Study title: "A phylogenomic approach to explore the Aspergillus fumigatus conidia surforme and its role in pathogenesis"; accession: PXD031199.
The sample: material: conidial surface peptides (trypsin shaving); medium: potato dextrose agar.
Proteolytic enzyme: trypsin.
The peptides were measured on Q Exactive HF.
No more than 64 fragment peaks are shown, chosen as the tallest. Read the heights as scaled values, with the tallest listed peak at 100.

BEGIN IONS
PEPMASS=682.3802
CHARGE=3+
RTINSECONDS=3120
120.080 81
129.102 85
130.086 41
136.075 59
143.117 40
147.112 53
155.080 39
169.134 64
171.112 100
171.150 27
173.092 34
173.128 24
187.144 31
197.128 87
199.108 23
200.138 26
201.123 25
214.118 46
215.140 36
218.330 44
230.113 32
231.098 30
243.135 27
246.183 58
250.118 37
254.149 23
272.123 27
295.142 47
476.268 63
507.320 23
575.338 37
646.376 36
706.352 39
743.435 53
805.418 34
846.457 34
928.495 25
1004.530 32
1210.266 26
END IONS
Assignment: LGATFPVKNISAAEAVTEVK
P(correct): 0.90
Molecular formula: C92H153N23O29; Calculated mass: 2044.1205 Da; Share of listed intensity explained: 44%; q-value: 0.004; Neutral mass: 2044.119 Da; Order taken from the database: L1-G2, A3-I10, S11-A12, A13-E14, T17-E18
Assigned peaks:
m/z 171.112: b2+
m/z 129.102: y1-H2O+
m/z 120.080: immonium F
m/z 476.268: y4+
m/z 246.183: y2+
m/z 147.112: y1+
m/z 130.086: y1-NH3+
m/z 143.117: a2+
m/z 575.338: y5+
m/z 646.376: y6+
m/z 846.457: y8+
m/z 230.113: internal-GAT
m/z 1004.530: y10+
m/z 272.123: internal-AAE